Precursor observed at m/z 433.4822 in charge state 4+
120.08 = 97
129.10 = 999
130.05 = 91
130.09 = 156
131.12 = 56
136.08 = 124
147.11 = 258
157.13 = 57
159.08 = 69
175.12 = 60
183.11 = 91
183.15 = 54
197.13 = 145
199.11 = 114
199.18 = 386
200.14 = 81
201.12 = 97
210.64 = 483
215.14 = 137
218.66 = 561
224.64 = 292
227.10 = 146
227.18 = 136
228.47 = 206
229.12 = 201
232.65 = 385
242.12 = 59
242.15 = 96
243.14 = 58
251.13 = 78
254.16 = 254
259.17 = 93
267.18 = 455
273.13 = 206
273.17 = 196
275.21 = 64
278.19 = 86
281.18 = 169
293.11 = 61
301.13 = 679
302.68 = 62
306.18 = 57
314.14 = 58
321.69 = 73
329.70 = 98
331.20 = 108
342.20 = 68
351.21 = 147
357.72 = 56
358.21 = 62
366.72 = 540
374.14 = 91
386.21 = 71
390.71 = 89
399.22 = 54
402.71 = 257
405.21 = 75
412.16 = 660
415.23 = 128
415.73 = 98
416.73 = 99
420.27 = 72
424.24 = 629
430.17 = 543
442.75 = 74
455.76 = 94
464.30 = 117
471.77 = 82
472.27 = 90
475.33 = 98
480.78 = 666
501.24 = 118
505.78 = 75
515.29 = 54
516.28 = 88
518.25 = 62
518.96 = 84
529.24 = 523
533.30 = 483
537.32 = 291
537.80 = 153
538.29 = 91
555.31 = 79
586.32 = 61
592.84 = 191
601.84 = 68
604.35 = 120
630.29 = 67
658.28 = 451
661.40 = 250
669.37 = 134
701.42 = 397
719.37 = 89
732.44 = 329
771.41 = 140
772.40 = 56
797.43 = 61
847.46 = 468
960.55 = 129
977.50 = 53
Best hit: HYEVEILDAKTREK
Confidence: 0.99
PTMs: none
Calculated monoisotopic mass: 1729.8999 Da
Precursor mass error: -0.1 ppm
Intensity explained: 58%
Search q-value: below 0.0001
Neutral mass: 1729.900 Da
Stretches of unproven order: T11-E13
Interpreted peaks:
129.10  y1-H2O
130.09  y1-NH3
136.08  Imm-Y
147.11  y1
199.18  int. IL-CO
200.14  int. AK
201.12  int. EV-CO
215.14  int. EI-CO
227.18  int. IL
229.12  int. EV
243.14  int. EI
273.13  a2
293.11  int. YE
301.13  b2
331.20  y5^2
342.20  int. VEI
357.72  y6-H2O^2
366.72  y6^2
399.22  y13^4
412.16  b3-H2O
415.23  y3-NH3
415.73  y7-NH3^2
424.24  y7^2
430.17  b3
471.77  y8-H2O^2
472.27  y8-NH3^2
480.78  y8^2
501.24  a4
515.29  y4-H2O
516.28  y4-NH3
529.24  b4
533.30  y4
537.32  y9^2
592.84  y10-H2O^2
601.84  y10^2
630.29  a5
658.28  b5
661.40  y5
732.44  y6
797.43  y13^2
847.46  y7
960.55  y8

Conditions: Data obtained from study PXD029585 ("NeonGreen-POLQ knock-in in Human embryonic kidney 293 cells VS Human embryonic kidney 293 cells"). The sample was sourced from Homo sapiens. Conditions of this sample: strain: HEK-293T; material: nuclear extract; extract: mNeonGreen-Trap immunoprecipitation. Digestion was done with trypsin. For these measurements the instrument was Orbitrap Exploris 480 and fragmentation was done by HCD.